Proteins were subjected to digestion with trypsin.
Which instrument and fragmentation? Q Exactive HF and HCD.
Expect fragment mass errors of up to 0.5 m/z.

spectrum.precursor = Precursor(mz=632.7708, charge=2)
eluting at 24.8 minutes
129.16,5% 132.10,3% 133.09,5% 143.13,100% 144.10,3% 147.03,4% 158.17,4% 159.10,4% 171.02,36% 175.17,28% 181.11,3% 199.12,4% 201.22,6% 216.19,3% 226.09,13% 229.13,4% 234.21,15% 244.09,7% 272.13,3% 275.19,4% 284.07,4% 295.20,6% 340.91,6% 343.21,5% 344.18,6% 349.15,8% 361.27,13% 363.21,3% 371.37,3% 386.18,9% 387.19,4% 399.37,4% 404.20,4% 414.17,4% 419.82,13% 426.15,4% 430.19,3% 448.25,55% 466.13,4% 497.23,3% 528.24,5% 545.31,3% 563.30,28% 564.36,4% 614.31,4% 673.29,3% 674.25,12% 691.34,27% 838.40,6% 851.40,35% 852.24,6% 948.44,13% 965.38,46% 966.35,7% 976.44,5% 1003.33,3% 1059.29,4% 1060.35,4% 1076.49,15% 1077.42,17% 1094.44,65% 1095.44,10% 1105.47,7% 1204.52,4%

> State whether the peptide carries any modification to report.
Yes, as follows: carbamidomethylation on C5.

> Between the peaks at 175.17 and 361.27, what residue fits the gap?
Taking the difference yields 186.10, in agreement with tryptophan (W), residue mass 186.08.

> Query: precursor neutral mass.
1263.527 Da, i.e. (m/z − 1.00728) × 2.

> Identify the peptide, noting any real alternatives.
{"AVENC[Carbamidomethyl]QDSWR": "firm"}

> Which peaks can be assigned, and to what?
a2 = 143.13; y1-NH3 = 158.17; b2 = 171.02; y1 = 175.17; a3 = 272.13; y2-H2O = 343.21; y2-NH3 = 344.18; y2 = 361.27; a4 = 386.18; b4 = 414.17; y6++ = 426.15; y3-H2O = 430.19; y3 = 448.25; y4-H2O = 545.31; y4 = 563.30; y4 13C = 564.36; y5-H2O = 673.29; y5-NH3 or a6 = 674.25; y5 = 691.34; y6 = 851.40; y6 13C = 852.24; y7-NH3 = 948.44; y7 = 965.38; y7 13C = 966.35; y8-H2O = 1076.49; y8-NH3 = 1077.42; y8 = 1094.44; y8 13C = 1095.44

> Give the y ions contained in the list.
y1, y2, y3, y4, y5, y6, y7 and y8.

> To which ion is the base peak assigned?
It is a2 at m/z 143.13: the first 2 residues (AV), charge 1+, minus CO.

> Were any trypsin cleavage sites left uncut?
Zero.

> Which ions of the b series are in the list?
b2 and b4.